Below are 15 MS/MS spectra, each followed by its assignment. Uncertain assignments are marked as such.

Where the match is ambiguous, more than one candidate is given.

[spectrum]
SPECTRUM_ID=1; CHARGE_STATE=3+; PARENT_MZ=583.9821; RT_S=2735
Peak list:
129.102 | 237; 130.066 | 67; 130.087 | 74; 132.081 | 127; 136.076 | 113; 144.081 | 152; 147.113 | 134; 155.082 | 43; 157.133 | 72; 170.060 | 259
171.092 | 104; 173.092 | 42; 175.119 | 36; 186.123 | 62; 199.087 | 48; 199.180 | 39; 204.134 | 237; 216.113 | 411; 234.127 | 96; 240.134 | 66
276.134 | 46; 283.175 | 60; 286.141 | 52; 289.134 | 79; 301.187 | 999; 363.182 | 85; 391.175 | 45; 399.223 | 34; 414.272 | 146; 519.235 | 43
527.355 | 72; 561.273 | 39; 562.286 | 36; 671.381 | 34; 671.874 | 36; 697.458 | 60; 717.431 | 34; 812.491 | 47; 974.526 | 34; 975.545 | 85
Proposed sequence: (+57.02)-WFQQKYDGIILPGK
Confidence in the match: 70%
Peak annotations:
mz,ion
129.102,y(1)-H2O
130.087,y(1)-NH3
136.076,immonium Y
147.113,y(1)
155.082,internal-PG
186.123,y(2)-H2O
204.134,y(2)
216.113,a(1)
276.134,internal-FQ
283.175,y(3)-H2O
286.141,internal-DGI
301.187,y(3)
363.182,a(2)
391.175,b(2)
399.223,internal-DGII
414.272,y(4)
519.235,b(3)
527.355,y(5)
671.381,y(12)-H2O 2+
671.874,y(12)-NH3 2+
697.458,y(7)
812.491,y(8)
975.545,y(9)

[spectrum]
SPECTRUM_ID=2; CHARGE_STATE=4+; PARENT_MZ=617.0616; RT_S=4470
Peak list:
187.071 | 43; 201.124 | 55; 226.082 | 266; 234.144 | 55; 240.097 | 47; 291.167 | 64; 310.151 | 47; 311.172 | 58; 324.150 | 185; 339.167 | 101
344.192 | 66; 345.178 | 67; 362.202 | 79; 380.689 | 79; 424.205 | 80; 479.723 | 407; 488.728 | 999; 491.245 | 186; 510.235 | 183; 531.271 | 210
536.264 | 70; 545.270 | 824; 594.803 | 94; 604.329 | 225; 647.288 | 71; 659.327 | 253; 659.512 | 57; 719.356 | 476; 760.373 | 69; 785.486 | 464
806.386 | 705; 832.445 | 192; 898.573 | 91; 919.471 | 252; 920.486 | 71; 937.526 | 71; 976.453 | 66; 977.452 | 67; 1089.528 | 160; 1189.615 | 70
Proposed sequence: (+57.02)-HLSDHLSELVEQTLSDLEQSK
Confidence in the match: 45%
Could also be: H(+57.02)LSDHLSELVEQTLSDLEQSK 15%; HLSD(+57.02)HLSELVEQTLSDLEQSK 5%
The site of the modification is ambiguous.
Peak annotations under the best match:
mz,ion
201.124,internal-LS
234.144,y(2)
324.150,b(5) 2+
344.192,y(3)-H2O
345.178,y(3)-NH3
362.202,y(3)
380.689,b(6) 2+
424.205,b(7) 2+
479.723,b(8)-H2O 2+
488.728,b(8) 2+
491.245,y(4)
510.235,b(4)
536.264,b(9)-H2O 2+
545.270,b(9) 2+
594.803,b(10) 2+
604.329,y(5)
647.288,b(5)
659.327,b(11) 2+
719.356,y(6)
760.373,b(6)
806.386,y(7)
919.471,y(8)
976.453,b(8)
977.452,b(8) M+1
1089.528,b(9)

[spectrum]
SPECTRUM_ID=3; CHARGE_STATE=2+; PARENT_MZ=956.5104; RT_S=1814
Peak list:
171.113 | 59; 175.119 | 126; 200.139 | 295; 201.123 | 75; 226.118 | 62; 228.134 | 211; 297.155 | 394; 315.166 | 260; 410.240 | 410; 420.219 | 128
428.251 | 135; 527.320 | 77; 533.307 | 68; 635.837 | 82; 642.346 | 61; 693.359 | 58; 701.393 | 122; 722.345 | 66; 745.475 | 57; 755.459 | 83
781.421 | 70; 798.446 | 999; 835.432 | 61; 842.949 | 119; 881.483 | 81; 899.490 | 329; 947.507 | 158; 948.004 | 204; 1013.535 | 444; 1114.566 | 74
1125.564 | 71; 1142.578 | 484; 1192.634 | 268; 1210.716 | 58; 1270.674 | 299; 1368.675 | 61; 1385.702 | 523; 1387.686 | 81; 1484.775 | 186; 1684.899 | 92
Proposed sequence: (+57.02)-GLSLVDKENTPPALSGTR
Confidence in the match: 75%
Peak annotations:
mz,ion
175.119,y(1)
200.139,a(2)
201.123,internal-LS
228.134,b(2)
297.155,b(3)-H2O
315.166,b(3)
410.240,b(4)-H2O
420.219,y(4)
428.251,b(4)
527.320,b(5)
533.307,y(5)
635.837,y(12) 2+
642.346,b(6)
693.359,y(13) 2+
701.393,y(7)
781.421,y(8)-NH3
798.446,y(8)
842.949,y(16) 2+
881.483,b(8)-H2O
899.490,b(8)
947.507,p-H2O 2+
948.004,p-NH3 2+
1013.535,b(9)
1114.566,b(10)
1125.564,y(11)-NH3
1142.578,y(11)
1270.674,y(12)
1368.675,y(13)-NH3
1385.702,y(13)
1484.775,y(14)
1684.899,y(16)

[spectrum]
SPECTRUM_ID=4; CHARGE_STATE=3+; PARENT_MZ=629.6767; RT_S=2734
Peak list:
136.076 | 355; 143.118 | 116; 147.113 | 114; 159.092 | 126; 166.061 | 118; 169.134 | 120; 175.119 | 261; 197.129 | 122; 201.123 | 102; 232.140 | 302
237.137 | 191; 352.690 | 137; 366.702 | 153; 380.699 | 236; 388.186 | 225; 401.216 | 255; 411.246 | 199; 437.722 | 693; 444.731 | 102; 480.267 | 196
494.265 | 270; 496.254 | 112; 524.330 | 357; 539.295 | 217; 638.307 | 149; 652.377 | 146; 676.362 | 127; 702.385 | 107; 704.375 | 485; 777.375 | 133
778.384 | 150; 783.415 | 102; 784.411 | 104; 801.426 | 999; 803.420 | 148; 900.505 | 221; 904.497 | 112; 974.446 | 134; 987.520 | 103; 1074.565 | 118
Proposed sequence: unidentified

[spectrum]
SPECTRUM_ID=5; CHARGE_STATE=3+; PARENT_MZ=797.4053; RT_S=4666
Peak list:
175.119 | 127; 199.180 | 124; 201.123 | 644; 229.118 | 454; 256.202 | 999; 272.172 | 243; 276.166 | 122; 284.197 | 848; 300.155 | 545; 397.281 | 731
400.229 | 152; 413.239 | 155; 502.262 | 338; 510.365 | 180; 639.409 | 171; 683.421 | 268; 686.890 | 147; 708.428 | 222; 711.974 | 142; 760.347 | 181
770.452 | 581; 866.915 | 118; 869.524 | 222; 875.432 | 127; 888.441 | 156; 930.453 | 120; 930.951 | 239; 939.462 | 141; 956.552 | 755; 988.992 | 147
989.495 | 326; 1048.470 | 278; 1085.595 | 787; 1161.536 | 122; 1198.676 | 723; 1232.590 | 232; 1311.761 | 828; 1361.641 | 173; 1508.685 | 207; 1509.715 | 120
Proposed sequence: DIALVQQLFEALC(+57.02)KEEPETR at M+1
Confidence in the match: 85%
Mods: carbamidomethylation on C13 | Bonds covered: 13 of 19 | Order not shown by the fragments: D1-I2, Q7-F9, A11-L12, P17-E18
Peak annotations:
mz,ion
175.119,y(1)
201.123,a(2)
229.118,b(2)
276.166,y(2)
284.197,internal-ALV
300.155,b(3)
397.281,internal-IALV
413.239,b(4)
502.262,y(4)
760.347,y(6)
866.915,y(14)-NH3 2+
875.432,y(14) 2+
888.441,y(7)
930.453,y(15)-H2O 2+
930.951,y(15)-NH3 2+
939.462,y(15) 2+
988.992,y(16) 2+
989.495,y(16) 2+ M+1
1048.470,y(8)
1232.590,y(10)
1361.641,y(11)

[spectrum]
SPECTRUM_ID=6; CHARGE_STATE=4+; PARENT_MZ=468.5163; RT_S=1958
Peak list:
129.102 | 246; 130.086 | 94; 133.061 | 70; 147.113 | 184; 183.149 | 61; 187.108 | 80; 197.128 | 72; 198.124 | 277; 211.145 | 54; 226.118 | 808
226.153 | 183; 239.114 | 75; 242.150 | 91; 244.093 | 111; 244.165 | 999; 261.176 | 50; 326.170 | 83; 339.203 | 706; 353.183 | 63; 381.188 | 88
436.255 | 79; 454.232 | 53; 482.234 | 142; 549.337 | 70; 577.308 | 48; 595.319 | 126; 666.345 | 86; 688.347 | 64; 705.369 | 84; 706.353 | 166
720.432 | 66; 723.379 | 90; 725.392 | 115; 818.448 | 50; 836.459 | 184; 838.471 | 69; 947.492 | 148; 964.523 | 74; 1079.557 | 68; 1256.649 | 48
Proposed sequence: (+57.02)-PALPLDQLQITHKDPK
Confidence in the match: 75%
Peak annotations:
mz,ion
129.102,y(1)-H2O
130.086,y(1)-NH3
147.113,y(1)
183.149,internal-LP-CO
198.124,a(2)
211.145,internal-LP
226.118,b(2)
226.153,y(2)-H2O
239.114,internal-TH
242.150,internal-QL
244.093,internal-DQ
244.165,y(2)
326.170,internal-PLD
339.203,b(3)
381.188,internal-HKD
436.255,b(4)
454.232,internal-PLDQ
482.234,internal-THKD
549.337,b(5)
725.392,y(6)
838.471,y(7)

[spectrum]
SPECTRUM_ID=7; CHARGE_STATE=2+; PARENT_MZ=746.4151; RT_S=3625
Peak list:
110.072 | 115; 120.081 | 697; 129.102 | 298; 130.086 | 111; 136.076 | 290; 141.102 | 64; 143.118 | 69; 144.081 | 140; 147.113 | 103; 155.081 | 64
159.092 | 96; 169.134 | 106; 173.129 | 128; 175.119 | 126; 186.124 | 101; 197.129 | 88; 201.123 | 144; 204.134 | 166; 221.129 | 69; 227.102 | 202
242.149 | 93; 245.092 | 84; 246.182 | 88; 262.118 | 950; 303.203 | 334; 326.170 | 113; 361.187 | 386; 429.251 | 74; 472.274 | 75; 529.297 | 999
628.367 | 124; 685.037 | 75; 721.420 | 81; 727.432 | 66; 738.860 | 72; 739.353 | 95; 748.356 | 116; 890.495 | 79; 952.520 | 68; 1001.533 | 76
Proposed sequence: FNVLQYVVPE(+57.02)VK
Confidence in the match: 65%
Could also be: FNVLQYVVPEVK(+57.02) 5%
The site of the modification is ambiguous.
Peak annotations under the best match:
mz,ion
120.081,immonium F
129.102,y(1)-H2O
130.086,y(1)-NH3
136.076,immonium Y
147.113,y(1)
169.134,internal-VP-CO
197.129,internal-VP
242.149,internal-LQ
245.092,b(2)-NH3
246.182,y(2)
262.118,b(2)
361.187,b(3)
529.297,y(4)
628.367,y(5)
727.432,y(6)
890.495,y(7)
1001.533,y(8)-NH3

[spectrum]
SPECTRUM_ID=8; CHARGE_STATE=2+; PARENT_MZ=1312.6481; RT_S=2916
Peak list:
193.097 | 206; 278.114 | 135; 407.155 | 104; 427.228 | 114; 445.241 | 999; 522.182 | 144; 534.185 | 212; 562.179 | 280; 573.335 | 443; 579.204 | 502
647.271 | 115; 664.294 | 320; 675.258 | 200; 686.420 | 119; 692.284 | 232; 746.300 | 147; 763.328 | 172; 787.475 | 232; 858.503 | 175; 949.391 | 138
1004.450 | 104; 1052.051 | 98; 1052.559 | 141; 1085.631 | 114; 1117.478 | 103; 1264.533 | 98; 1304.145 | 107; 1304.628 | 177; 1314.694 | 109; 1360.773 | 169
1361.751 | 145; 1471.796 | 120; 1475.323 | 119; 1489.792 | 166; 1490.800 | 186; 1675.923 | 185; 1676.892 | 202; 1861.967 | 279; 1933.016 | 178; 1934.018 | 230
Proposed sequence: (+57.02)-YGEDGLAGESVEFQNLATLKPSNK
Confidence in the match: 75%
Peak annotations:
mz,ion
193.097,a(1)
278.114,b(2)
407.155,b(3)
427.228,y(4)-H2O
445.241,y(4)
522.182,b(4)
573.335,y(5)
579.204,b(5)
664.294,a(6)
686.420,y(6)
692.284,b(6)
763.328,b(7)
787.475,y(7)
858.503,y(8)
949.391,b(9)
1052.051,y(20) 2+
1052.559,y(20) 2+ M+1
1085.631,y(10)
1117.478,b(11)-H2O
1264.533,b(12)
1304.145,p-NH3 2+
1360.773,y(12)
1471.796,y(13)-H2O
1489.792,y(13)
1490.800,y(13) M+1
1861.967,y(17)
1933.016,y(18)
1934.018,y(18) M+1

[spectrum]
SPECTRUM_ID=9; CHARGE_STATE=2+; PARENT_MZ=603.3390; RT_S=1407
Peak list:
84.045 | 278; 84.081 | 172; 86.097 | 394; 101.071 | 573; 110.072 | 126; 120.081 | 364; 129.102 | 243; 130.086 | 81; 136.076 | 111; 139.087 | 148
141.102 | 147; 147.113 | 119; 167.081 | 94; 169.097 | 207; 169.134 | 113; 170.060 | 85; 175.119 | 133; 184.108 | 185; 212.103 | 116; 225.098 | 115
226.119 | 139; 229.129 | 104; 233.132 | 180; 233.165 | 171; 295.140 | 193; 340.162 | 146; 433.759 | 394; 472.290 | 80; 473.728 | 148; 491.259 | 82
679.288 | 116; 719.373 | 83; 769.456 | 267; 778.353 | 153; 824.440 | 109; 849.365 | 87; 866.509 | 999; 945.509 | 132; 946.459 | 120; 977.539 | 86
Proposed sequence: (+57.02)-GPQPPTVSPIR
Confidence in the match: 70%
Peak annotations:
mz,ion
84.045,immonium Q-NH3
86.097,immonium L/I
101.071,immonium Q
175.119,y(1)
184.108,a(2)
212.103,b(2)
340.162,b(3)
433.759,y(8) 2+
472.290,y(4)
769.456,y(7)
866.509,y(8)
977.539,y(9)-NH3

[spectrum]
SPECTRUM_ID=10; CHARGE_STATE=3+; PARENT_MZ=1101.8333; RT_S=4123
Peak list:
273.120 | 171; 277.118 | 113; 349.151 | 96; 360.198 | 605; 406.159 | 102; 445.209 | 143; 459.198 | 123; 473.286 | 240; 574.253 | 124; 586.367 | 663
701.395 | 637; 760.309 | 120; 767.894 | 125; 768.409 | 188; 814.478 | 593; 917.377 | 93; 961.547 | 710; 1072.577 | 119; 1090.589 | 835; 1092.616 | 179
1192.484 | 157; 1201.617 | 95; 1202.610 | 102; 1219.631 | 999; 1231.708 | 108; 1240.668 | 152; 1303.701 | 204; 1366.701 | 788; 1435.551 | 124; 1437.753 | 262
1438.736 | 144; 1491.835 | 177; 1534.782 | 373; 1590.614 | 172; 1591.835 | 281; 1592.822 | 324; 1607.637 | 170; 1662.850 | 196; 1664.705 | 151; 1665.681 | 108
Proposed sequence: unknown

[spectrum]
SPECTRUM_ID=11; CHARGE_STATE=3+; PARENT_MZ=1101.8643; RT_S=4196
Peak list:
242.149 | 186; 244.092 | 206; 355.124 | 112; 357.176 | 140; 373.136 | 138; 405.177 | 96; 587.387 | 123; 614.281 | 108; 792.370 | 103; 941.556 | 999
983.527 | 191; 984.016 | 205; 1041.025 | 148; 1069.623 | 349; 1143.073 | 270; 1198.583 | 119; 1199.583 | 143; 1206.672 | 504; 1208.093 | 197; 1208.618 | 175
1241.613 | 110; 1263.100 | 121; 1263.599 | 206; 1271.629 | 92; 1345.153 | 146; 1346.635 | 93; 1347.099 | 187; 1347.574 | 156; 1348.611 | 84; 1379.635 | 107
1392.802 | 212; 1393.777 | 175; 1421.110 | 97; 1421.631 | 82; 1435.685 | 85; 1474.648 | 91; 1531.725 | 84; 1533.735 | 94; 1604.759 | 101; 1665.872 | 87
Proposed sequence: IQDQEFQEGFDGGWC(+57.02)LSVHQPWASLLVR at M+1
Confidence in the match: 90%
Mods: carbamidomethylation on C15 | Bonds covered: 13 of 27 | Order not shown by the fragments: I1-Q2, Q4-E5, Q7-E8, G9-F10, G12-W14, C15-L16, S17-V18, P21-A23, S24-R28
Peak annotations:
mz,ion
242.149,b(2)
244.092,internal-QD
355.124,internal-DQE-H2O
357.176,b(3)
373.136,internal-DQE
405.177,internal-QEF
587.387,y(5)
614.281,b(5)
941.556,y(8)
983.527,y(17) 2+
1041.025,y(18) 2+
1069.623,y(9)
1143.073,y(20) 2+
1198.583,y(21)-H2O 2+
1206.672,y(10)
1263.100,y(22)-NH3 2+
1263.599,y(22)-NH3 2+ M+1
1271.629,y(22) 2+
1345.153,y(23) 2+
1392.802,y(12)
1665.872,y(14)

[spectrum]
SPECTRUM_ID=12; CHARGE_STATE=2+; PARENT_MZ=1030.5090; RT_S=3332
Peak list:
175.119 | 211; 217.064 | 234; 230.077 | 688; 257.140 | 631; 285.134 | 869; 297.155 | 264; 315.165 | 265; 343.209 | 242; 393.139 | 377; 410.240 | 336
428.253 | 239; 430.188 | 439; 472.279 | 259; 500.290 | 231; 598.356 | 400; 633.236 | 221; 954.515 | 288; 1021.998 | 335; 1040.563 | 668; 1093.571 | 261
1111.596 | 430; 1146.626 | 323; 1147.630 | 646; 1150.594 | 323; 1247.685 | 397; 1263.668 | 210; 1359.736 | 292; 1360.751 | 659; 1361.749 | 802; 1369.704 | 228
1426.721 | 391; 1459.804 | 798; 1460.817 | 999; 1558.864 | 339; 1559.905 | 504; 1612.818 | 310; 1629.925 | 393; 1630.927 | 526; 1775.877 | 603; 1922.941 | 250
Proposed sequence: HFYWYLTNE(+57.02)GIQYLR
Confidence in the match: 65%
Peak annotations:
mz,ion
175.119,y(1)
257.140,a(2)
285.134,b(2)
430.188,b(3)-H2O
1021.998,p-NH3 2+
1150.594,y(9)
1263.668,y(10)
1426.721,y(11)
1612.818,y(12)
1775.877,y(13)
1922.941,y(14)

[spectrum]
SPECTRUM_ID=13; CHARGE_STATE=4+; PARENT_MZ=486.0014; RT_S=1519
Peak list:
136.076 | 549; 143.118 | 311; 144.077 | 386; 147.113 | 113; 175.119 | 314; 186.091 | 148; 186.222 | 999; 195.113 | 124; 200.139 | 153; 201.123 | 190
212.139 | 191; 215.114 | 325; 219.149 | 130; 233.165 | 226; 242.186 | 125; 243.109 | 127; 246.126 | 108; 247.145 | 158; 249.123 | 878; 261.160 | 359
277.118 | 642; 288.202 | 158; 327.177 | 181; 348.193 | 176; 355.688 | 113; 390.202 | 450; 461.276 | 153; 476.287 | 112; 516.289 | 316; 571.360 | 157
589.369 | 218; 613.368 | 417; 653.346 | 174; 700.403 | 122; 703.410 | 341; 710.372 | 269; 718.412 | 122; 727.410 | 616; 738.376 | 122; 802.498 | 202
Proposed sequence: IKYYNYC(+57.02)LIH(+57.02)NVQR
Confidence in the match: 25%
Could also be: (+57.02)-IKYYNYC(+57.02)LIHNVQR 10%
The site of the modification is ambiguous.
Peak annotations under the best match:
mz,ion
136.076,immonium Y
175.119,y(1)
242.186,b(2)
355.688,y(5) 2+
516.289,y(4)
710.372,y(5)

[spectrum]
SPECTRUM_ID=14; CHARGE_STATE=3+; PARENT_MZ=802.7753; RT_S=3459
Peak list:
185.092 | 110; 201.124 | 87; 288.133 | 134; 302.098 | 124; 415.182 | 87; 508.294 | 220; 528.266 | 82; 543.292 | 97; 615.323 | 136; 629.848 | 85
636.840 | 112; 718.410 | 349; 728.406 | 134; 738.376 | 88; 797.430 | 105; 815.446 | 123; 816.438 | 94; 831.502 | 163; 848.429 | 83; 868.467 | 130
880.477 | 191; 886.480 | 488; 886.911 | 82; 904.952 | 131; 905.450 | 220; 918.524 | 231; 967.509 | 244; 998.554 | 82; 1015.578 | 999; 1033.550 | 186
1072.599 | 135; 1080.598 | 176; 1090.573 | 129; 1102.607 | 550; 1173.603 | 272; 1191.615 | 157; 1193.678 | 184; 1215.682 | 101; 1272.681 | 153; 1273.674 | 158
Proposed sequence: (+57.02)-KPAFNLSAFGTLSPSLGNSSILK
Confidence in the match: 55%
Could also be: K(+57.02)PAFNLSAFGTLSPSLGNSSILK 15%
The site of the modification is ambiguous.
Peak annotations under the best match:
mz,ion
185.092,internal-SP
201.124,internal-LS
508.294,y(10) 2+
543.292,y(11)-NH3 2+
615.323,b(5)
718.410,y(7)
728.406,b(6)
797.430,b(7)-H2O
815.446,b(7)
831.502,y(8)
868.467,b(8)-H2O
886.480,b(8)
918.524,y(9)
998.554,y(10)-NH3
1015.578,y(10)
1033.550,b(9)
1090.573,b(10)
1102.607,y(11)
1173.603,b(11)-H2O
1191.615,b(11)
1215.682,y(12)

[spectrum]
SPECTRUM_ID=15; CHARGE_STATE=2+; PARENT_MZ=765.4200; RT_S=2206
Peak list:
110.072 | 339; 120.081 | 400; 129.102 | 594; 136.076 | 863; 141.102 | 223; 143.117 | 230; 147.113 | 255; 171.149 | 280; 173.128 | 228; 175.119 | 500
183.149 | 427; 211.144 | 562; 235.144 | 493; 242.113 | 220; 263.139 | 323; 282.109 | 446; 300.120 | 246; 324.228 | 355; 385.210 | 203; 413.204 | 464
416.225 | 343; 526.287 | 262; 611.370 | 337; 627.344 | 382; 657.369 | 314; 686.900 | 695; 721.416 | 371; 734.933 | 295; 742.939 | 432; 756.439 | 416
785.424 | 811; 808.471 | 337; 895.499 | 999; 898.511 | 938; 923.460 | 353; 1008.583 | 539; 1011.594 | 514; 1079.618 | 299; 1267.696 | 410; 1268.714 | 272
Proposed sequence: VYSTALSSFLTK(+57.02)R
Confidence in the match: 70%
Peak annotations:
mz,ion
120.081,immonium F
136.076,immonium Y
175.119,y(1)
235.144,a(2)
263.139,b(2)
808.471,y(6)
895.499,y(7)
1008.583,y(8)
1079.618,y(9)
1267.696,y(11)

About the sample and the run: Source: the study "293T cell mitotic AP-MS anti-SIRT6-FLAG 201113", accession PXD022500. The sample material stems from Homo sapiens. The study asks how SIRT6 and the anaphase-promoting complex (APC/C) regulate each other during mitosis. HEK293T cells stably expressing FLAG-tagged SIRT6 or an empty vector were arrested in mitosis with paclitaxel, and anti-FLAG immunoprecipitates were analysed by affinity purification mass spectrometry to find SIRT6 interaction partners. Paclitaxel-arrested 293T cells lysed, anti-FLAG immunoprecipitation, SDS-PAGE, in-gel tryptic digestion; nano-LC C18 120 min gradient, Q Exactive HF-X DDA, ion trap CID MS/MS; Sequest HT/Proteome Discoverer and SAINT scoring. Experimental condition: strain: HEK293T; material: cells; treatment: paclitaxel (mitotic arrest); time: mitosis; medium: DMEM with 10% fetal bovine serum; extract: anti-FLAG immunoprecipitation, in-gel digest. Enzymatic digestion was performed using trypsin. Fragmentation by HCD.